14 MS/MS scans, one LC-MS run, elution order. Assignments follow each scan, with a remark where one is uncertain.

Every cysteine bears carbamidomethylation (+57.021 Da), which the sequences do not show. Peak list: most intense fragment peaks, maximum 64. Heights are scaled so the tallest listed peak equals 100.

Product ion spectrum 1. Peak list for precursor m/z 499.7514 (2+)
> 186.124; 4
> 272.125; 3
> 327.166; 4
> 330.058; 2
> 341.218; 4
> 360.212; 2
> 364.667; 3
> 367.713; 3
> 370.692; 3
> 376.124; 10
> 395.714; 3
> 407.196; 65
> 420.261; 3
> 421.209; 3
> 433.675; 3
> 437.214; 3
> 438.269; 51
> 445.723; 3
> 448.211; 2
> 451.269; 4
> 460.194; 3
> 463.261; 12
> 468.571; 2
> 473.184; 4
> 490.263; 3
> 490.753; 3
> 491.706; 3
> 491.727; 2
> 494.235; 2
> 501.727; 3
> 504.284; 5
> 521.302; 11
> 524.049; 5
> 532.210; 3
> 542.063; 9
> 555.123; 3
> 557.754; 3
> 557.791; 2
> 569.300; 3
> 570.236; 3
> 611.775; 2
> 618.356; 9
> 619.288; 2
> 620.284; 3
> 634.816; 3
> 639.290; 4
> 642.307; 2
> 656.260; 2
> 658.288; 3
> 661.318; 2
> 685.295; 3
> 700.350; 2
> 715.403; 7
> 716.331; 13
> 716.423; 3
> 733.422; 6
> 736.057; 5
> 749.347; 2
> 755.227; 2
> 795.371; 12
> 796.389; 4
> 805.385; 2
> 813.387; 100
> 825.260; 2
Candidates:
- GKPPT[+79.9663]PPPK (99%)
Assigned peaks: 186.124: b2, 272.125: b5-H2O 2+, 341.218: y3, 376.124: internal PPT[+79.9663], 407.196: y7 2+, 420.261: y4-H2O, 438.269: y4, 463.261: b5-H3PO4, 490.753: parent-H2O 2+, 521.302: y5-H3PO4, 618.356: y6-H3PO4, 619.288: y5, 658.288: b6, 715.403: y7-H3PO4, 716.331: y6, 795.371: y7-H2O, 813.387: y7

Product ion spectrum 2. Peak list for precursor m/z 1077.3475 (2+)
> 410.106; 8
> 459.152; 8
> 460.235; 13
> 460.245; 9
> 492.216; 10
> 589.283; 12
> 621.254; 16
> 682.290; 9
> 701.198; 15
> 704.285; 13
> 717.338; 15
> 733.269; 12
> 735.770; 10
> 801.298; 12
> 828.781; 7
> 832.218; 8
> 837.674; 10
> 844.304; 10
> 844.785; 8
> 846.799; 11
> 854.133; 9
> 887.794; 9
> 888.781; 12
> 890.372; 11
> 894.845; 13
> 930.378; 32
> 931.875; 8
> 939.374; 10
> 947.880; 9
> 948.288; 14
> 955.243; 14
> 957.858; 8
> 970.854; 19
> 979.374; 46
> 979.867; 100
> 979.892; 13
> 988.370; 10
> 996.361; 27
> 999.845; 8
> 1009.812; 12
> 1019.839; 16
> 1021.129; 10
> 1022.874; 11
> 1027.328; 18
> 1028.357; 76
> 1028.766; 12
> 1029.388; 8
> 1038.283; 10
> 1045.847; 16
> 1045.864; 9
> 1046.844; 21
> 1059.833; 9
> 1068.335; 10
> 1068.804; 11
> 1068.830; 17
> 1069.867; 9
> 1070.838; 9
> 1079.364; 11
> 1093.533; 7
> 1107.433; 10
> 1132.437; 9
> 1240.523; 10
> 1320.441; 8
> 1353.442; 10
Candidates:
- M[+15.9949]SEKET[+79.9663]S[+79.9663]S[+79.9663]GEDQESEPK (95%)
Assigned peaks: 460.245: y4, 492.216: b4, 589.283: y5, 621.254: b5, 704.285: b6-H3PO4, 717.338: y6, 846.799: y14-H3PO4 2+, 1028.357: parent-H3PO4 2+, 1038.283: b8-H3PO4, 1068.335: parent-H2O 2+, 1068.830: parent-NH3 2+

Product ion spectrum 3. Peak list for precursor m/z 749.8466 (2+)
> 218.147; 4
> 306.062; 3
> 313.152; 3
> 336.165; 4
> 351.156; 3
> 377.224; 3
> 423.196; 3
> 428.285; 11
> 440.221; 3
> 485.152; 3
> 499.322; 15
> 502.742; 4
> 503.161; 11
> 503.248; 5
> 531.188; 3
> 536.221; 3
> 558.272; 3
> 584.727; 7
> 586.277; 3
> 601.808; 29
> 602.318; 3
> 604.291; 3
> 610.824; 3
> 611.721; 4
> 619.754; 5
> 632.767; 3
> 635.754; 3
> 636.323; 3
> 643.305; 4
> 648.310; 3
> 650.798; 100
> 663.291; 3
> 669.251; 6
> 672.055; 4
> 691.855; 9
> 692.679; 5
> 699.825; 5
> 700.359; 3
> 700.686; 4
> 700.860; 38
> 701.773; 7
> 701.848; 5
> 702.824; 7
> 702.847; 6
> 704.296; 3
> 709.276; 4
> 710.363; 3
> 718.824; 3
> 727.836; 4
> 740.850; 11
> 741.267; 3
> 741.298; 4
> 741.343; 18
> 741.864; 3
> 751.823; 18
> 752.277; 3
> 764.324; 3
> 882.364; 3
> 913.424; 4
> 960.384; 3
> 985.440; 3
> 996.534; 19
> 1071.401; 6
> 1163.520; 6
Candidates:
- TPHS[+79.9663]PGVEDAPIAK (99%)
Assigned peaks: 218.147: y2, 336.165: b3, 428.285: y4, 485.152: b4-H2O, 499.322: y5, 503.161: b4, 584.727: b11 2+, 601.808: y12-H3PO4 2+, 650.798: y12 2+, 700.860: parent-H3PO4 2+, 740.850: parent-H2O 2+, 741.343: parent-NH3 2+, 996.534: y10, 1071.401: b10, 1163.520: y11

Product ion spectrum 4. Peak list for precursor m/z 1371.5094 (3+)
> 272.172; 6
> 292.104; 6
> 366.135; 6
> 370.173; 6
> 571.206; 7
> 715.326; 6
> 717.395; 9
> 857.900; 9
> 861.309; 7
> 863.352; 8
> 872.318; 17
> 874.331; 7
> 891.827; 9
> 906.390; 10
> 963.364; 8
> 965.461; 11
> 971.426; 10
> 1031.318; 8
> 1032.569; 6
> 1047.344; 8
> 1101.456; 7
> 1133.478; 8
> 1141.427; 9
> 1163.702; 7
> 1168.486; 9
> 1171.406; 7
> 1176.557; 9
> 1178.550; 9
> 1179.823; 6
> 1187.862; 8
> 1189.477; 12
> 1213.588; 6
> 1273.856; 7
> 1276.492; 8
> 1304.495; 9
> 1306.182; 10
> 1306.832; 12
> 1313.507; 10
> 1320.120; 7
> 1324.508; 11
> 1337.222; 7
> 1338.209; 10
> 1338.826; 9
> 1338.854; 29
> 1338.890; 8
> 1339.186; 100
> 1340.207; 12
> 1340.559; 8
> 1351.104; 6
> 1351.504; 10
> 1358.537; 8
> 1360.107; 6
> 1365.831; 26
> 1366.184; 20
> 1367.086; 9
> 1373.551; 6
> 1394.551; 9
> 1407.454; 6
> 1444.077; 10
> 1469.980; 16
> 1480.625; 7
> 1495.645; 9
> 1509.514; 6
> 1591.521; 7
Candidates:
- GPSQEEEDNHS[+79.9663]DEEDRAS[+79.9663]EPKS[+79.9663]QDQDSEVNELSR (35%)
- GPSQEEEDNHS[+79.9663]DEEDRAS[+79.9663]EPKSQDQDS[+79.9663]EVNELSR (5%)
Assigned peaks (top candidate): 370.173: b4, 717.395: y6, 872.318: b8, 906.390: y15 2+, 1176.557: y10, 1338.854: parent-H3PO4 3+, 1339.186: parent-H3PO4 3+ 13C, 1365.831: parent-NH3 3+

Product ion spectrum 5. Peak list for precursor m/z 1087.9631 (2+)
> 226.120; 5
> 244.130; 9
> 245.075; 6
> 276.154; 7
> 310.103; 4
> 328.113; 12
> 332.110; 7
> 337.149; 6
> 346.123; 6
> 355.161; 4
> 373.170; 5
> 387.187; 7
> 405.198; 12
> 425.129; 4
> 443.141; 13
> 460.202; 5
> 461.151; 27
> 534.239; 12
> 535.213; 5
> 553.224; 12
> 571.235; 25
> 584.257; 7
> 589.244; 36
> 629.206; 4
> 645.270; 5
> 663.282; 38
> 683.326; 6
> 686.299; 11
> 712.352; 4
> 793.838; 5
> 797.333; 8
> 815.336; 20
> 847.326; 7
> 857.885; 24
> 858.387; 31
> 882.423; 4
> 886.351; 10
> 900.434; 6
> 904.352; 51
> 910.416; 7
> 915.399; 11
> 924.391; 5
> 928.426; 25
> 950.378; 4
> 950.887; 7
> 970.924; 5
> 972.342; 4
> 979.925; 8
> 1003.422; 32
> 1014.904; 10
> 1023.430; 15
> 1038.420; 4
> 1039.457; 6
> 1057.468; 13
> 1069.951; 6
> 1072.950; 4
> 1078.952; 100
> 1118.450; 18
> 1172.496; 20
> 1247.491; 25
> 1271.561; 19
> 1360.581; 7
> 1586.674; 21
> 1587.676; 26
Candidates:
- ESEDKPEIEDVGS[-18.0106]DEEEEK (75%)
- ESEDKPEIEDVGSD[-18.0106]EEEEK (15%)
Assigned peaks (top candidate): 226.120: internal VGS[-18.0106], 244.130: internal DK, 245.075: internal ED, 276.154: y2, 328.113: b3-H2O, 332.110: internal SED, 346.123: b3, 355.161: internal EDK-H2O, 373.170: internal EDK, 387.187: y3-H2O, 405.198: y3, 443.141: b4-H2O, 460.202: internal SEDK, 461.151: b4, 534.239: y4, 571.235: b5-H2O, 584.257: internal PEIED, 589.244: b5, 645.270: y5-H2O, 663.282: y5, 683.326: internal PEIEDV, 686.299: b6, 793.838: y14 2+, 797.333: b7-H2O, 815.336: b7, 847.326: y7, 857.885: y15 2+, 858.387: y15 2+ 13C, 900.434: a8, 904.352: y8, 910.416: b8-H2O, 915.399: y16 2+, 928.426: b8, 950.378: b17 2+, 950.887: b17 2+ 13C, 970.924: y17-H2O 2+, 979.925: y17 2+, 1003.422: y9, 1014.904: b18 2+, 1023.430: y18 2+, 1039.457: b9-H2O, 1057.468: b9, 1078.952: parent-H2O 2+, 1118.450: y10, 1172.496: b10, 1247.491: y11, 1271.561: b11, 1360.581: y12, 1586.674: y14, 1587.676: y14 13C

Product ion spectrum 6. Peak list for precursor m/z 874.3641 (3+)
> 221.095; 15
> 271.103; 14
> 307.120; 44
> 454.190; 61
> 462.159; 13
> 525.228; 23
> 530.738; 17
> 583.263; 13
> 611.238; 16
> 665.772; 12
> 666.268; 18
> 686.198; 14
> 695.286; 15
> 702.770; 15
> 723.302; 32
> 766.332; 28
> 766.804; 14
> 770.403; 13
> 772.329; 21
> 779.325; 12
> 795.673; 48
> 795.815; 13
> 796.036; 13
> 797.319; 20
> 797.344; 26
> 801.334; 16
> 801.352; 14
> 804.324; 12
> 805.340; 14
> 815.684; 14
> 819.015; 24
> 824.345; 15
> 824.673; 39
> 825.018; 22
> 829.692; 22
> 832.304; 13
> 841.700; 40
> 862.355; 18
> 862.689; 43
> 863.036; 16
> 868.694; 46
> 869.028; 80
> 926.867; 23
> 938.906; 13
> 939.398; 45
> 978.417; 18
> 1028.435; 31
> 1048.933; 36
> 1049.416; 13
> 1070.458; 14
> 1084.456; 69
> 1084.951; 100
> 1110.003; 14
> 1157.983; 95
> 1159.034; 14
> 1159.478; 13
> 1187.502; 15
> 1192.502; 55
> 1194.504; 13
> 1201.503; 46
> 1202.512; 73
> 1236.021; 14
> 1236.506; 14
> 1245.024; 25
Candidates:
- RLSTEHSSVSEY[+79.9663]HPADGYAFSSN (60%)
- RLS[+79.9663]TEHSSVSEYHPADGYAFSSN (5%)
Assigned peaks (top candidate): 307.120: y3, 454.190: y4, 525.228: y5, 797.344: b13 2+, 841.700: parent-H3PO4 3+, 868.694: parent-NH3 3+, 869.028: parent-NH3 3+ 13C, 938.906: b16 2+, 1028.435: y10, 1048.933: b18 2+, 1084.456: b19 2+, 1084.951: b19 2+ 13C, 1157.983: b20 2+, 1192.502: b21-H2O 2+, 1201.503: b21 2+, 1236.021: b22-H2O 2+, 1236.506: b22-NH3 2+, 1245.024: b22 2+

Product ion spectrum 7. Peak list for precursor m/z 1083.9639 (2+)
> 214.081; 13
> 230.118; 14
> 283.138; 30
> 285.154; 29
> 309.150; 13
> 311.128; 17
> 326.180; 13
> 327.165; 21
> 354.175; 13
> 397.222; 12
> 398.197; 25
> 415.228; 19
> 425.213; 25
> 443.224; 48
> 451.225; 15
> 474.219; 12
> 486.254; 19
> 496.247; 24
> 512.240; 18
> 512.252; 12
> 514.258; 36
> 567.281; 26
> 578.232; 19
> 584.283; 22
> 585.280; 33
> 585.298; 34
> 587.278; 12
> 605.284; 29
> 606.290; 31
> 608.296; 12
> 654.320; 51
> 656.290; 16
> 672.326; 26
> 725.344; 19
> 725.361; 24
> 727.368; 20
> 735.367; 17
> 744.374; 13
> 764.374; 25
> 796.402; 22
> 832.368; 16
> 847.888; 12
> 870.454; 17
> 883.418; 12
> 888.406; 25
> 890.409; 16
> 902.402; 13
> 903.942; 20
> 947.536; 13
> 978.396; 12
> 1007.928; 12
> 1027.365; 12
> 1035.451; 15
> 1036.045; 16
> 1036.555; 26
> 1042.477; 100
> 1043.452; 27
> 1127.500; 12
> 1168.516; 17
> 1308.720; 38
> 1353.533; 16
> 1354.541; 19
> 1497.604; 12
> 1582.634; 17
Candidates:
- AAASAAAASAASGS[+79.9663]PGPGEGSAGGEK (85%)
Assigned peaks: 283.138: b4-H2O, 285.154: internal AAAA, 354.175: b5-H2O, 415.228: a6, 425.213: b6-H2O, 443.224: b6, 496.247: b7-H2O, 514.258: b7, 567.281: b8-H2O, 585.298: b8, 587.278: y7-H2O, 605.284: y7, 654.320: b9-H2O, 672.326: b9, 725.361: b10-H2O, 796.402: b11-H2O, 883.418: b12-H2O, 888.406: y10, 1042.477: y12, 1168.516: y14-H3PO4, 1353.533: y15, 1354.541: y15 13C, 1582.634: y18

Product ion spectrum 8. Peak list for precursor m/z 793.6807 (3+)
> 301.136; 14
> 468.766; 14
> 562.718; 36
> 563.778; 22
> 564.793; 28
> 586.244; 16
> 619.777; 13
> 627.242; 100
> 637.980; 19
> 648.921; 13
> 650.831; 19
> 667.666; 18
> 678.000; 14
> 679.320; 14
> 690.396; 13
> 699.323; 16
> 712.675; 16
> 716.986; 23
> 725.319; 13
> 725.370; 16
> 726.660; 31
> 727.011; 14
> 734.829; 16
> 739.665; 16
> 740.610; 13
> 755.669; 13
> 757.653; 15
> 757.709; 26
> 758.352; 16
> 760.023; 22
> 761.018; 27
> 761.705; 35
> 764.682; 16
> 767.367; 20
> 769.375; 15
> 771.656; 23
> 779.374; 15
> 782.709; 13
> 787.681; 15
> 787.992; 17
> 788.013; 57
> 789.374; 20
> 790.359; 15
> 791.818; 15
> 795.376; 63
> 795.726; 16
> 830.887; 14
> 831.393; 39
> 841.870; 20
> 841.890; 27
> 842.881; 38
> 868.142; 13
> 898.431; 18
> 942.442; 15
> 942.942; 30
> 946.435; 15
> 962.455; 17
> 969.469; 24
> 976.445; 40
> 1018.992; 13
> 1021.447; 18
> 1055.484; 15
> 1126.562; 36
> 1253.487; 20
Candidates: no peptide assigned

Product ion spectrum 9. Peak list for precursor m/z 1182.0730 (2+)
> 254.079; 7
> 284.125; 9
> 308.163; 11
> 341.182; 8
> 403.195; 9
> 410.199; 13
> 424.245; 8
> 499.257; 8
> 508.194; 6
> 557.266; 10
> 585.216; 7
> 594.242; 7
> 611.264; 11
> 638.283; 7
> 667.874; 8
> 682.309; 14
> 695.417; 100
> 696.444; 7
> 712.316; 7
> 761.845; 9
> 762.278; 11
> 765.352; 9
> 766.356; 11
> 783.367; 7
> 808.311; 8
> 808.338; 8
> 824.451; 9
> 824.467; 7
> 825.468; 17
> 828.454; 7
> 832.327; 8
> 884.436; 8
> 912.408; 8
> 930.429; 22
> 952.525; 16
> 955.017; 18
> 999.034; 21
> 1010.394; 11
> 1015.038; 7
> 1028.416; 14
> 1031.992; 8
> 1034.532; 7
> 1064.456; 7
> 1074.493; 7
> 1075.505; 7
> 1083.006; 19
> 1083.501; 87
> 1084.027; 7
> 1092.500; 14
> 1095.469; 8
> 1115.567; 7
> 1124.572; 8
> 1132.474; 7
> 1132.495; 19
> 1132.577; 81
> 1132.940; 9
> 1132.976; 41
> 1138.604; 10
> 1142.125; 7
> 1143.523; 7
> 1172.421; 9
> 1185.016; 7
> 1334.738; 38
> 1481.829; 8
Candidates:
- AQSS[+79.9663]PASATFPVSVQEPPTKPR as its M+1 isotope (70%)
- AQS[+79.9663]SPASATFPVSVQEPPTKPR as its M+1 isotope (20%)
Assigned peaks (top candidate): 667.874: y12 2+, 682.309: b8-H3PO4, 695.417: y6, 762.278: b8-H2O, 783.367: b9-H3PO4, 824.467: y7, 825.468: y7 13C, 930.429: b10-H3PO4, 952.525: y8, 955.017: y18 2+, 1010.394: b10-H2O, 1028.416: b10, 1132.577: parent-H3PO4 2+, 1138.604: y10, 1334.738: y12, 1481.829: y13

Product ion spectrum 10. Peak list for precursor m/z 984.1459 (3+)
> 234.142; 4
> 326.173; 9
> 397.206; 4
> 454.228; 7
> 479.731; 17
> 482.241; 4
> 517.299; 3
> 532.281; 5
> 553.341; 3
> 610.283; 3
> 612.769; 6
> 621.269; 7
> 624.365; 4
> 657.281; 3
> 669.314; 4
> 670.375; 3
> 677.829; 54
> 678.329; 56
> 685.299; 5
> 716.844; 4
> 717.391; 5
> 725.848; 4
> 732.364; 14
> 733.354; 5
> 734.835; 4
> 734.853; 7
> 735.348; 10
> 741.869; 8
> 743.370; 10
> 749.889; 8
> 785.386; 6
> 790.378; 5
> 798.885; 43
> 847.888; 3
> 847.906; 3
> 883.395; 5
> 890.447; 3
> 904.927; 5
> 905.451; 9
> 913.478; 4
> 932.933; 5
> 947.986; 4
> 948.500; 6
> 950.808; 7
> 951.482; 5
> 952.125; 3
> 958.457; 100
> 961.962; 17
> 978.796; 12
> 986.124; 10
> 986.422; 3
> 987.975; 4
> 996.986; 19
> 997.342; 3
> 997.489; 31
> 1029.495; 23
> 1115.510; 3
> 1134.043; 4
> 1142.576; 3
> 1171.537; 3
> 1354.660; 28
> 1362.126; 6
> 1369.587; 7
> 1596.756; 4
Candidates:
- VKPPPS[+79.9663]PTTEGPSLQPDLAPEEAAGTQR (70%)
- VKPPPSPTT[+79.9663]EGPSLQPDLAPEEAAGTQR (10%)
- VKPPPSPT[+79.9663]TEGPSLQPDLAPEEAAGTQR (5%)
Assigned peaks (top candidate): 326.173: internal PDL, 397.206: internal PDLA, 454.228: internal LQPD, 479.731: y9 2+, 532.281: y5, 677.829: y13 2+, 678.329: y13 2+ 13C, 725.848: b14-H2O 2+, 732.364: y7, 733.354: y14-NH3 2+, 734.853: b14 2+, 735.348: b14 2+ 13C, 741.869: y14 2+, 749.889: b15-H3PO4 2+, 790.378: b15-NH3 2+, 798.885: b15 2+, 890.447: y17 2+, 904.927: b17 2+, 947.986: b19-H3PO4 2+, 951.482: parent-H3PO4 3+, 958.457: y9, 987.975: b19-H2O 2+, 996.986: b19 2+, 997.489: b19 2+ 13C, 1029.495: y10, 1142.576: y11, 1171.537: b11, 1354.660: y13, 1362.126: y26 2+, 1596.756: b15

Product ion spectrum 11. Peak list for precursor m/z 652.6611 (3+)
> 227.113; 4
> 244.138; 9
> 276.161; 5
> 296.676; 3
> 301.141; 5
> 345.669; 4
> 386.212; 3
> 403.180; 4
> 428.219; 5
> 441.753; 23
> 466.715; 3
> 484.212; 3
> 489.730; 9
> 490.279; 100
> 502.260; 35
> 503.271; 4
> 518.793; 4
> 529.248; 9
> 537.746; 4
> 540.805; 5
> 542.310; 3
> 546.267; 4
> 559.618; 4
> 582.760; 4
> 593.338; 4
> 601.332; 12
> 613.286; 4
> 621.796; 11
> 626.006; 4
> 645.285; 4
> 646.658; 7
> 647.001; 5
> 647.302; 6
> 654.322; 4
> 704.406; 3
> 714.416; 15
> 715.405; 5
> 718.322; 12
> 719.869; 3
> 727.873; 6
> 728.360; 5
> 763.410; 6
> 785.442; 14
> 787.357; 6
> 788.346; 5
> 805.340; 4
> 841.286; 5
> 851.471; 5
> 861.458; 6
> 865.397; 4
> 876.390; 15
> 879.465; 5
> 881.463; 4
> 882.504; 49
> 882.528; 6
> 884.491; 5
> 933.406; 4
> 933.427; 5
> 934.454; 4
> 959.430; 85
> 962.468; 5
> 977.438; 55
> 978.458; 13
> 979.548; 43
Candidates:
- SRPS[+79.9663]PISATPPALVPETR (90%)
- SRPSPIS[+79.9663]ATPPALVPETR (10%)
Assigned peaks (top candidate): 227.113: b2-NH3, 244.138: b2, 276.161: y2, 403.180: b7 2+, 441.753: y8 2+, 490.279: y9 2+, 502.260: y4, 529.248: b10-NH3 2+, 537.746: b10 2+, 540.805: y10 2+, 601.332: y5, 613.286: b12-NH3 2+, 621.796: b12 2+, 646.658: parent-H2O 3+, 647.001: parent-NH3 3+, 714.416: y6, 718.322: b6, 727.873: b14 2+, 785.442: y7, 787.357: b7-H2O, 788.346: b7-NH3, 805.340: b7, 876.390: b8, 879.465: b9-H3PO4, 882.504: y8, 959.430: b9-H2O, 977.438: b9, 979.548: y9

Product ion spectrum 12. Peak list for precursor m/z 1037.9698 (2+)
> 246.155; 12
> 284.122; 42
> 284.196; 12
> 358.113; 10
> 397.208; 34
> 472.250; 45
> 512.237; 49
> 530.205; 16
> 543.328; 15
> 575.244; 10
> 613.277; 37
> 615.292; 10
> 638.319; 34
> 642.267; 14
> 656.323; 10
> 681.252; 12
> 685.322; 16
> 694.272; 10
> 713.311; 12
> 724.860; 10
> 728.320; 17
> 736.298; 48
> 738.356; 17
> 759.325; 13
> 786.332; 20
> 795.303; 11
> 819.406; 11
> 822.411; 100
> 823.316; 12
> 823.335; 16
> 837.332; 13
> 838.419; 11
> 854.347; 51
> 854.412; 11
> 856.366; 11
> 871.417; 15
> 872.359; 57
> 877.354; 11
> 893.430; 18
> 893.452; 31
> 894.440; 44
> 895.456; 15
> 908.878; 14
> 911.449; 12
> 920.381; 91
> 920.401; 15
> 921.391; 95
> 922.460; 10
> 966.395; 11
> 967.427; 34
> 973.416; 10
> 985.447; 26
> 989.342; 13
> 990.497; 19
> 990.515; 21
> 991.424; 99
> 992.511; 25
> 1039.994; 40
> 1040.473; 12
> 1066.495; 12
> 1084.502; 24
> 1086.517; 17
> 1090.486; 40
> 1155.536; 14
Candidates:
- DPALDTN[+0.9840]GSLVAPSPS[+79.9663]PEAR (90%)
Assigned peaks: 246.155: y2, 284.122: b3, 284.196: internal LVA, 397.208: b4, 472.250: y4, 512.237: b5, 613.277: b6, 638.319: y6-H3PO4, 728.320: b7, 736.298: y6, 822.411: y8-H3PO4, 823.335: y7, 854.347: b9-H2O, 872.359: b9, 893.452: y9-H3PO4, 920.381: y8, 921.391: y8 13C, 967.427: b10-H2O, 973.416: y9-H2O, 985.447: b10, 991.424: y9, 992.511: y10-H3PO4, 1066.495: b11-H2O, 1084.502: b11, 1090.486: y10, 1155.536: b12

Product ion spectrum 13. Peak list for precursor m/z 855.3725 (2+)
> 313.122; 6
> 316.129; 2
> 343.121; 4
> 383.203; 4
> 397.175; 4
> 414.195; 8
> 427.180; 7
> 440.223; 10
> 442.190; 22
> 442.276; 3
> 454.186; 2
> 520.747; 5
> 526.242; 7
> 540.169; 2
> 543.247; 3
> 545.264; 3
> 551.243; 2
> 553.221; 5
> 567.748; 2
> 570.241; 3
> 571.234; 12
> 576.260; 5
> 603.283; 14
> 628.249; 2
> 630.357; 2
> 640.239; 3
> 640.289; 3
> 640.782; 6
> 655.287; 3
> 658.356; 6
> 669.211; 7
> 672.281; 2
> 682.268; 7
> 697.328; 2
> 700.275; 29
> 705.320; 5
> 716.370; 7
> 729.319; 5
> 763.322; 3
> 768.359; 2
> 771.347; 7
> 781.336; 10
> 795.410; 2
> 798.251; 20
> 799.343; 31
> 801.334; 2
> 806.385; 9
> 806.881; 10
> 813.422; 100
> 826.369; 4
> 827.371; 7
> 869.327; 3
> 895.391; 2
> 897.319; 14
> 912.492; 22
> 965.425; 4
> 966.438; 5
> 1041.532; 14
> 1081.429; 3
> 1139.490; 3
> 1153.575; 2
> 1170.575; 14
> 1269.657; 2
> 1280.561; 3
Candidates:
- SGES[+79.9663]VEEVPLYGNLH (50%)
- S[+79.9663]GESVEEVPLYGNLH (50%)
Assigned peaks (top candidate): 343.121: b4-H3PO4, 383.203: y3, 440.223: y4, 442.190: b5-H3PO4, 540.169: b5, 571.234: b6-H3PO4, 603.283: y5, 658.356: internal PLYGNL, 669.211: b6, 700.275: b7-H3PO4, 716.370: y6, 798.251: b7, 799.343: b8-H3PO4, 806.385: parent-H3PO4 2+, 806.881: parent-H3PO4 2+ 13C, 813.422: y7, 869.327: a8, 897.319: b8, 912.492: y8, 1041.532: y9, 1170.575: y10

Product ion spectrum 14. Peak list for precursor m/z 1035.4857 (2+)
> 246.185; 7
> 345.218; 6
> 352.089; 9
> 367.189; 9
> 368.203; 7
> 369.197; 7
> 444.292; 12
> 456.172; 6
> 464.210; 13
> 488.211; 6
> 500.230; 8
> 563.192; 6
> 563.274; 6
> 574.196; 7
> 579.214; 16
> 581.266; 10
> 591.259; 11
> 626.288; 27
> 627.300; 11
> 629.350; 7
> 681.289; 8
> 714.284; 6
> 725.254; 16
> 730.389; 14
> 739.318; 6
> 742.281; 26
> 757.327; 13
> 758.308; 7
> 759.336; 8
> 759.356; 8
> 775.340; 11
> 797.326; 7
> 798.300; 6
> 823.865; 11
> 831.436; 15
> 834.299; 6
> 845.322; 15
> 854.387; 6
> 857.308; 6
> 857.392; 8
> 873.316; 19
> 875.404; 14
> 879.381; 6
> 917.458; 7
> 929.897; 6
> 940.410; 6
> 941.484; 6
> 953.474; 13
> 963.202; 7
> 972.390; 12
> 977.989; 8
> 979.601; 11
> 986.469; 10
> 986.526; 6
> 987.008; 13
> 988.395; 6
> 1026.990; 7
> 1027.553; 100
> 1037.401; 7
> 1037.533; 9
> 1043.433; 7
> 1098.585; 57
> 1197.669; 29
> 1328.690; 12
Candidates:
- PSS[+79.9663]INYMVAPVTGNDVGIR (50%)
- PS[+79.9663]SINYMVAPVTGNDVGIR (45%)
Assigned peaks (top candidate): 345.218: y3, 352.089: b3, 444.292: y4, 579.214: b5, 714.284: a6, 725.254: b6-NH3, 730.389: y7, 742.281: b6, 775.340: b7-H3PO4, 831.436: y8, 845.322: a7, 873.316: b7, 972.390: b8, 1026.990: parent-NH3 2+, 1027.553: y10, 1043.433: b9, 1098.585: y11, 1197.669: y12, 1328.690: y13

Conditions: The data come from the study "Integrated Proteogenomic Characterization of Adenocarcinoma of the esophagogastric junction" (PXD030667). The material is from Homo sapiens. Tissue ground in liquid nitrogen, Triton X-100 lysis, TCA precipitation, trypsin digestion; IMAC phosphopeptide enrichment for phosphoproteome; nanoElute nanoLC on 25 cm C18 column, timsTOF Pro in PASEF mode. Enzymatic digestion was performed using trypsin.